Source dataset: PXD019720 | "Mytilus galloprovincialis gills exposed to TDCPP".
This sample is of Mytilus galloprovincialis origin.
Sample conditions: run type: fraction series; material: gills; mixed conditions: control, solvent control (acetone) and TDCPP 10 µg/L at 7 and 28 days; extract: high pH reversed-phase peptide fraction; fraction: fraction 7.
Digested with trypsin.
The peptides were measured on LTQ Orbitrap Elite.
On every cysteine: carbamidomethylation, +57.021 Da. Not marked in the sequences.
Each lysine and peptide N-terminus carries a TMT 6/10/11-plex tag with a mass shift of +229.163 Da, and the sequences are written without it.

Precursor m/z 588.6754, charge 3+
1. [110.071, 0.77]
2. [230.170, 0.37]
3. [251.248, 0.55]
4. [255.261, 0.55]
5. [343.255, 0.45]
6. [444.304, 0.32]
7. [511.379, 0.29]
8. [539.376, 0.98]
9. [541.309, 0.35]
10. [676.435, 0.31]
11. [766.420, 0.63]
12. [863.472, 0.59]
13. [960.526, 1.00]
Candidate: LPVHQPPPQPTAPR - 0.99
Matched intensity: 80%
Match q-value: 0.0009
Species: Mytilus galloprovincialis
Residues the ladder does not order: P2-V3, P8-Q9, P10-R14
Identified fragments:
- 110.07: imm(H)
- 230.17: tag ion
- 343.26: b1
- 511.38: a3
- 539.38: b3
- 541.31: y5
- 676.44: b4
- 766.42: y7
- 863.47: y8
- 960.53: y9